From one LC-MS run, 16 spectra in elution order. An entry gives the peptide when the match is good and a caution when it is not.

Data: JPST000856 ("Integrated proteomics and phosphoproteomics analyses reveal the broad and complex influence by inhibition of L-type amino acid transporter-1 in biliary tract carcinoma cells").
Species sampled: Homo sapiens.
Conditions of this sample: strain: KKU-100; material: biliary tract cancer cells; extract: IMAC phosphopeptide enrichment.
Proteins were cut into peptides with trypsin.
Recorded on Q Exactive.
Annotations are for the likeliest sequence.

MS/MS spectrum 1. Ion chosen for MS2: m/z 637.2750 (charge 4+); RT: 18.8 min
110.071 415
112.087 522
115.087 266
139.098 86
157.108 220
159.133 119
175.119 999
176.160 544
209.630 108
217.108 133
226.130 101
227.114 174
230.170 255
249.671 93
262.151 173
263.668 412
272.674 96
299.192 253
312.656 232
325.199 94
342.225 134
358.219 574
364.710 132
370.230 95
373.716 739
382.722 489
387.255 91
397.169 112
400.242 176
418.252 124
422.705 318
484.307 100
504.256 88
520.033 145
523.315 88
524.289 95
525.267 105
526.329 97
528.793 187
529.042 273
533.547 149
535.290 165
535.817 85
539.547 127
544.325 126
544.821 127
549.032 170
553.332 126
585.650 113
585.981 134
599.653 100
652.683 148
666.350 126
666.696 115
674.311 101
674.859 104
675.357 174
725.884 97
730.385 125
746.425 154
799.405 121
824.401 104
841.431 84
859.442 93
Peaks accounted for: none made
Interpretation: no confident match

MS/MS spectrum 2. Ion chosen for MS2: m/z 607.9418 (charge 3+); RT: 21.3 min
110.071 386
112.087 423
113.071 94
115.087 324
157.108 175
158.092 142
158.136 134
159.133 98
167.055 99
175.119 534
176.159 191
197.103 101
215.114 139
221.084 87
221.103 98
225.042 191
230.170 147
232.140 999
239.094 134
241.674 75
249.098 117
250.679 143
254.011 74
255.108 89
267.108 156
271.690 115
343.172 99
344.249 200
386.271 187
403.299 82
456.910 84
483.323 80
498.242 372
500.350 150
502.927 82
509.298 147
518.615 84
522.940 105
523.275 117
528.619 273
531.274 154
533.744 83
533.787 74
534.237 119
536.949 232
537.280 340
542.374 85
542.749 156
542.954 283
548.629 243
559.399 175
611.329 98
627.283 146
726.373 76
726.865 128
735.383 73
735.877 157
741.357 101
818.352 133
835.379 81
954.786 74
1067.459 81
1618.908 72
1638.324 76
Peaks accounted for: none made
Interpretation: none found

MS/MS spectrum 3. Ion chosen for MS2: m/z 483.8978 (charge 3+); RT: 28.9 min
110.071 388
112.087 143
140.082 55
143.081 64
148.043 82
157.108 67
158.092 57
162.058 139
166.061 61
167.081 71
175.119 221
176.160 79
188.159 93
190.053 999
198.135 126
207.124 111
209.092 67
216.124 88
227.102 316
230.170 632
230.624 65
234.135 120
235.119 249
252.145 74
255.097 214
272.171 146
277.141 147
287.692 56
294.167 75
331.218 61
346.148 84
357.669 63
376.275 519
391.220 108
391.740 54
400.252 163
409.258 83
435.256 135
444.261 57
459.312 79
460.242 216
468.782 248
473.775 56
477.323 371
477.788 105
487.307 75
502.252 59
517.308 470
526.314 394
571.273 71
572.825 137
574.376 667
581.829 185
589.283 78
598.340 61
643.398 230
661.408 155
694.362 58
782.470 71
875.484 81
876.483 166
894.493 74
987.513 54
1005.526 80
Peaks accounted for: {"imm R-NH3": 112.087, "y1-H2O": 157.108, "y1-NH3": 158.092, "a1": 162.058, "y1": 175.119, "b1": 190.053, "cleaved tag": 230.170, "b2-CH4SO": 255.097, "y4-H2O²⁺": 400.252, "y4²⁺": 409.258, "y6-H3PO4²⁺": 517.308, "y7-H3PO4²⁺": 581.829}
Interpretation: (+42.01)-M(+15.99)EFS(+79.97)ERK(+229.16)R (prob. 50%)

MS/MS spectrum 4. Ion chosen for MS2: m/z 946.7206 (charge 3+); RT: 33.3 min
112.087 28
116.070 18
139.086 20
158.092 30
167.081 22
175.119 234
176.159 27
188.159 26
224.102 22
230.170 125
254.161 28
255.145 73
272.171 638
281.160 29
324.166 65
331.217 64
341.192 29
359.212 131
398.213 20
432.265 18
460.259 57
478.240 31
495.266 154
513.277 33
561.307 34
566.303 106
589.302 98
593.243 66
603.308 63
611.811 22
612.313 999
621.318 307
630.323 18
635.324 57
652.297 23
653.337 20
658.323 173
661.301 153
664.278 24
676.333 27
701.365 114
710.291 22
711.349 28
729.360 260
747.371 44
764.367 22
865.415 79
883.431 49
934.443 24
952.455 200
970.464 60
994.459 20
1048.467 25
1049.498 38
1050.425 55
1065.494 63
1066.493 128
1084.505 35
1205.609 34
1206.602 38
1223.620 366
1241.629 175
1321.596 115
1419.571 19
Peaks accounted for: none made
Interpretation: unassigned

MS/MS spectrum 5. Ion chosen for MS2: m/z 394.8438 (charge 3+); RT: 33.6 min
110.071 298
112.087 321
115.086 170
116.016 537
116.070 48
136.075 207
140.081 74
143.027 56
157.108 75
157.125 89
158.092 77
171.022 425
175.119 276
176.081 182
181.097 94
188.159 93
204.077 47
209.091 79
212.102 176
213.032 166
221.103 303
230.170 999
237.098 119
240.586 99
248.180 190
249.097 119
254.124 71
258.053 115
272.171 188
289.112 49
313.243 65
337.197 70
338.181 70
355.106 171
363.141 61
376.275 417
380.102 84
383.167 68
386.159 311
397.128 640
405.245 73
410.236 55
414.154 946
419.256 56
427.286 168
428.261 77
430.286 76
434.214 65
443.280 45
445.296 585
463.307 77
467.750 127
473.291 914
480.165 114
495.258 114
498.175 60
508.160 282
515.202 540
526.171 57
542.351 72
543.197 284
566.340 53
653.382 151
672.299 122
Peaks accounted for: {"imm R-NH3": 112.087, "imm Y": 136.075, "y1-H2O": 157.108, "y1-NH3": 158.092, "y1": 175.119, "cleaved tag": 230.170, "y2": 272.171, "b2": 430.286, "y3-NH3": 498.175, "y3": 515.202}
Interpretation: (+229.16)-ISAS(+79.97)Y(+79.97)PR (prob. 25%)

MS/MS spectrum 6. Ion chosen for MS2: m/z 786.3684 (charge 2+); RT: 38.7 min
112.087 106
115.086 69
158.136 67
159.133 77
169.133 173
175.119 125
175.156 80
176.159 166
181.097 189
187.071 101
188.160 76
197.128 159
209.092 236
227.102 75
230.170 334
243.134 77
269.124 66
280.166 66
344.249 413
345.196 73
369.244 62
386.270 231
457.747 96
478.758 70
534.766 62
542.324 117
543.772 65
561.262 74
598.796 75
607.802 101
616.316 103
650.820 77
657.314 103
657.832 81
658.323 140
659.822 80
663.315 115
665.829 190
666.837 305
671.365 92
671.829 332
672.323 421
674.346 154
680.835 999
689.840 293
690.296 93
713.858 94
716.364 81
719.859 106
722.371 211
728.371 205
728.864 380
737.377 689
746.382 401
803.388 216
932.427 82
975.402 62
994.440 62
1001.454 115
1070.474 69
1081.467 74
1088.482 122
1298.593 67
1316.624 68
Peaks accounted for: {"imm R-NH3": 112.087, "cleaved tag": 230.170, "y2-H2O": 243.134, "b1": 386.270, "b6-H3PO4²⁺": 478.758, "b3-H3PO4": 542.324, "y6-NH3": 657.314, "b4-H3PO4": 671.365, "b10-H3PO4²⁺": 671.829, "y6": 674.346, "precursor-H3PO4²⁺": 737.377, "y7": 803.388, "y8": 932.427, "y9-H3PO4": 1001.454, "y10-H3PO4": 1088.482}
Interpretation: (+229.16)-RSS(+79.97)EEREAGEI (prob. 85%); (+229.16)-RS(+79.97)SEEREAGEI (prob. 15%)
These differ only in where the modification sits.
Molecular formula: C57[13C]4H104N18[15N]O27P; Mass error: +2.0 ppm; Share of listed intensity explained: 27%; Bond coverage: 4 of 10; Source protein: Putative RNA-binding protein Luc7-like 2 (LUC7L2, Q9Y383)

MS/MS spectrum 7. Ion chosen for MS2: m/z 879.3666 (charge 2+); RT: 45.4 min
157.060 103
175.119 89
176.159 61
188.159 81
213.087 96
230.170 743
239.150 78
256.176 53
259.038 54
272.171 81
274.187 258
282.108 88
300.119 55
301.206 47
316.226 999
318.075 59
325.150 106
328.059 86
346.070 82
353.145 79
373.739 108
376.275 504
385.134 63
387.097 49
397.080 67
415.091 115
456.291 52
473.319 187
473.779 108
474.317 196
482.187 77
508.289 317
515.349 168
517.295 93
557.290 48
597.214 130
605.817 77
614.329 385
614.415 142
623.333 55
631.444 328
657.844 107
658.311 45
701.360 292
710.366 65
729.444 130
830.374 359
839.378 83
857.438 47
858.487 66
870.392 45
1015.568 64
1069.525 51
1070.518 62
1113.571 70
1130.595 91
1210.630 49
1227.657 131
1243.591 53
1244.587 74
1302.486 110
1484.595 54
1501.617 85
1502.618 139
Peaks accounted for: none made
Interpretation: unidentified

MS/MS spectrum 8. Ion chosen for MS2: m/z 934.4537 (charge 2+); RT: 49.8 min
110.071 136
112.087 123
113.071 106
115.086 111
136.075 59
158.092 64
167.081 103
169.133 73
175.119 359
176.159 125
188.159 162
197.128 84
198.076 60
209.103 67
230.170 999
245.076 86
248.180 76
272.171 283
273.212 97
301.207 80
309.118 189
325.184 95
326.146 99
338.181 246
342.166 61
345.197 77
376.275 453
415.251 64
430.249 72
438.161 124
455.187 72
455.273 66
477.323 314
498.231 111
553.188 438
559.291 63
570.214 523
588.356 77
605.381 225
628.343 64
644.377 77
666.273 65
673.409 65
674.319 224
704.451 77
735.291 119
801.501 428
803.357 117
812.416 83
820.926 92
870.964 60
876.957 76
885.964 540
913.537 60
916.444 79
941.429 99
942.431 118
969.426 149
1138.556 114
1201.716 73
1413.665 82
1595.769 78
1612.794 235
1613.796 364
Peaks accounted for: {"imm R-NH3": 112.087, "imm Y": 136.075, "y1-NH3": 158.092, "y1": 175.119, "cleaved tag": 230.170, "y2": 338.181, "b5": 801.501, "y8-H3PO4": 969.426}
Interpretation: (+229.16)-TGRTRQAAES(+79.97)YYR (prob. 35%); (+229.16)-TGRT(+79.97)RQAAESYYR (prob. 10%); (+229.16)-T(+79.97)GRTRQAAESYYR (prob. 10%)
These differ only in where the modification sits.

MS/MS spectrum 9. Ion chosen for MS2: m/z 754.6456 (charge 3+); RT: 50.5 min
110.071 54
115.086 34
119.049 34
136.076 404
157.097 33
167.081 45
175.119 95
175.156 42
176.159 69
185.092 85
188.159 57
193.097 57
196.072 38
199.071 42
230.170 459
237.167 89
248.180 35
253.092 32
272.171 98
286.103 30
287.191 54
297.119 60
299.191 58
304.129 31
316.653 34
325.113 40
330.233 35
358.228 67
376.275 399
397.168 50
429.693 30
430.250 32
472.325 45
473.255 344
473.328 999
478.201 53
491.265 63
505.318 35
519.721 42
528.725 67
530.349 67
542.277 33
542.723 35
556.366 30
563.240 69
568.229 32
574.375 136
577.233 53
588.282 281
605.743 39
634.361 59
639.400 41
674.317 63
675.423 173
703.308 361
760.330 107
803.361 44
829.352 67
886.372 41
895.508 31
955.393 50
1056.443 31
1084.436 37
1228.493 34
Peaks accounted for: none made
Interpretation: no peptide assigned

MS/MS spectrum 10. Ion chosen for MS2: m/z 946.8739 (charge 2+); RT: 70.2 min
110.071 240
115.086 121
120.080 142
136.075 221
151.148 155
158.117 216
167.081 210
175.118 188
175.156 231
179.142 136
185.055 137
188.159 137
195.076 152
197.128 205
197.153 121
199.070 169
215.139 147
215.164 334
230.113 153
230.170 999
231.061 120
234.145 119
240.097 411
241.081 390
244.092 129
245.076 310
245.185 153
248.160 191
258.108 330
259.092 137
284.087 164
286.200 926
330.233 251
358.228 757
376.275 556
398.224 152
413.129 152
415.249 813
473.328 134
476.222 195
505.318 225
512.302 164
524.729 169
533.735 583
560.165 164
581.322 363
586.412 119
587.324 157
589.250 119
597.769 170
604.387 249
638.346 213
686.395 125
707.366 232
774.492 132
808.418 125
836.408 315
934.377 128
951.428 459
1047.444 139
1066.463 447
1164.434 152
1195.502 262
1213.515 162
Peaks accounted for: {"cleaved tag": 230.170, "y2": 245.185, "a1": 330.233, "b1": 358.228, "b2-NH3": 398.224, "b2": 415.249, "b3": 512.302, "b4-H3PO4": 581.322, "b5-H3PO4": 638.346, "b7-H3PO4": 934.377, "b9-H3PO4": 1164.434}
Interpretation: (+229.16)-QGPS(+79.97)GS(+79.97)EDDEQELL (prob. 90%)
Molecular formula: C68[13C]4H116N17[15N]O37P2; Mass error: +0.2 ppm; Share of listed intensity explained: 26%; Bond coverage: 4 of 13; Source protein: Sodium/hydrogen exchanger 8 (SLC9A8, Q9Y2E8)

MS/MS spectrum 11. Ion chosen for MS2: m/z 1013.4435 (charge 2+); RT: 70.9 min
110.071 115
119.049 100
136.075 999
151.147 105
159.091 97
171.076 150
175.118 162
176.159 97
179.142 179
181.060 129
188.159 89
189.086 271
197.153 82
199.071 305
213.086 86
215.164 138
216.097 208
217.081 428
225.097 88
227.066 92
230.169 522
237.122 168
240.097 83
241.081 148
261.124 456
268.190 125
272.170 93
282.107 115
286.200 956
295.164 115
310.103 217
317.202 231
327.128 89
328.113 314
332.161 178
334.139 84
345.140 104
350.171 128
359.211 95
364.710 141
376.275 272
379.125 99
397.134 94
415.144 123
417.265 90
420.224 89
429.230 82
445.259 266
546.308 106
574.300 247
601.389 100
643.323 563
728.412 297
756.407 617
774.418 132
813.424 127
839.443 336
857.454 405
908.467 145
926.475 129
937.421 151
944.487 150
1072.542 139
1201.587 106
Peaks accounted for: {"imm Y": 136.075, "cleaved tag": 230.169, "y2": 295.164, "b1": 317.202, "int(SQE-H2O)": 327.128, "int(SQE)": 345.140, "a2": 417.265, "b2": 445.259, "a3": 546.308, "b3": 574.300, "b4-H3PO4": 643.323, "b5-H3PO4": 756.407, "b6-H3PO4": 857.454, "b6-H2O": 937.421, "b7-H3PO4": 944.487, "b8-H3PO4": 1072.542, "b9-H3PO4": 1201.587}
Interpretation: (+229.16)-SQES(+79.97)LTSQESEDTYL (prob. 70%); (+229.16)-SQESLT(+79.97)SQESEDTYL (prob. 20%)
These differ only in where the modification sits.
Source protein: TBC1 domain family member 10A (TBC1D10A, Q9BXI6)

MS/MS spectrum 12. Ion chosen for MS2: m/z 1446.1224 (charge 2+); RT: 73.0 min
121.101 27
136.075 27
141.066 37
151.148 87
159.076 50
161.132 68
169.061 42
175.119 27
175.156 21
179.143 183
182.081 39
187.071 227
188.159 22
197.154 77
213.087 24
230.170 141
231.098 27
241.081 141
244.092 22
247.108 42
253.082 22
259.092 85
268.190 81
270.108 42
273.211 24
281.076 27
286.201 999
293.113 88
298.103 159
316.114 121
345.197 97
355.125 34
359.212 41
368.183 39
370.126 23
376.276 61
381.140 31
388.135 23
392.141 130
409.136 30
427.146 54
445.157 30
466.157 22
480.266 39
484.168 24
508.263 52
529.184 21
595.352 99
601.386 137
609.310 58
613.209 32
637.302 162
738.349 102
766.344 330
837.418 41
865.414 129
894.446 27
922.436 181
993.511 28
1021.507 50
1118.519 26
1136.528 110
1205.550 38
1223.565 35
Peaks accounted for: none made
Interpretation: not identified

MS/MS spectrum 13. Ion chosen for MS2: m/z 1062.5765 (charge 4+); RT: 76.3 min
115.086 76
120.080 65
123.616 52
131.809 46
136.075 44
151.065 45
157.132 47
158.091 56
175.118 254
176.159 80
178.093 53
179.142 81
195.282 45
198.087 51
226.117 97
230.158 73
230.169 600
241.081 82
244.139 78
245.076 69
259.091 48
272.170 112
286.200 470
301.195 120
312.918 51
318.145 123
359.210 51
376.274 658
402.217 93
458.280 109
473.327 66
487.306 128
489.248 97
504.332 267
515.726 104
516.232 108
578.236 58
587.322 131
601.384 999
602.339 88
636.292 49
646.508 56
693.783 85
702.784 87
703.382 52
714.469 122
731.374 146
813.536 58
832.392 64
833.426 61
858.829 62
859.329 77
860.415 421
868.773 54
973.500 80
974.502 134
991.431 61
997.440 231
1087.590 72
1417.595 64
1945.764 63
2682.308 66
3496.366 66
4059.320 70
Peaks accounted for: none made
Interpretation: none found

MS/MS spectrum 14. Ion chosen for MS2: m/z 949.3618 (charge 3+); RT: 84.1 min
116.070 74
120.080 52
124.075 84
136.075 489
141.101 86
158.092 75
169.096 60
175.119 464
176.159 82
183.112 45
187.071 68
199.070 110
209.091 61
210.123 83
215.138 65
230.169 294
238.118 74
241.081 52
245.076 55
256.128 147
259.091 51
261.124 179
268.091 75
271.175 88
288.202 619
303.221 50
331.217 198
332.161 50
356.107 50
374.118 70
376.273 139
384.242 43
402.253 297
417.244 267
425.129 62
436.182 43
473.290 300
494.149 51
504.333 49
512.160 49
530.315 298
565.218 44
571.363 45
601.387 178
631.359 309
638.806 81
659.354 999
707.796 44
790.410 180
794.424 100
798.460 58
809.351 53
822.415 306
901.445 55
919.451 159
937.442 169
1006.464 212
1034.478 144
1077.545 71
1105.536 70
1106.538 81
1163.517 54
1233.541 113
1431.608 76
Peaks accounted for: none made
Interpretation: unassigned

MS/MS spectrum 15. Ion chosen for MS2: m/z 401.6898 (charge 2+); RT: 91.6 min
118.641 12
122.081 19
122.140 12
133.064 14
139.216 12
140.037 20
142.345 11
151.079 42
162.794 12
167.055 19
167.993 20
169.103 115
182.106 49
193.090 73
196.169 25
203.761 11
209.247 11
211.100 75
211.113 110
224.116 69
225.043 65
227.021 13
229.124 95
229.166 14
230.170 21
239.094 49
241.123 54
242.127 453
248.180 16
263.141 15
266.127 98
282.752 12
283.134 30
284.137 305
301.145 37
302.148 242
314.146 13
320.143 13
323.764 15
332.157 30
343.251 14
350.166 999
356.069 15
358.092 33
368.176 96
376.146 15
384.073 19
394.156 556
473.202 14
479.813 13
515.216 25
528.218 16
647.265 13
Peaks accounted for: none made
Interpretation: unknown

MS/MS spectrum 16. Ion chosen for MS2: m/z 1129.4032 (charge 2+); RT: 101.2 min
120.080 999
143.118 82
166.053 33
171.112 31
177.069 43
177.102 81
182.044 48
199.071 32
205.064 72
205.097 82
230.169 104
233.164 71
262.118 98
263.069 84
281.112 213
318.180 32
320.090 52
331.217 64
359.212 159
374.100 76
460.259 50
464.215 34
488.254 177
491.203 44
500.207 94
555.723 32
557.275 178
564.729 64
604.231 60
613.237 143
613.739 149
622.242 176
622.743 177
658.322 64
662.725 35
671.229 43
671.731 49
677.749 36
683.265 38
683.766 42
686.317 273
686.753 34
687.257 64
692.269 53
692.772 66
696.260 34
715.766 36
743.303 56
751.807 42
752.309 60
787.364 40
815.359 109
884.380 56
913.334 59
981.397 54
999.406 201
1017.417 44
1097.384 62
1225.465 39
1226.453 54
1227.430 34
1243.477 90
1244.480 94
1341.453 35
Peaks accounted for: none made
Interpretation: not identified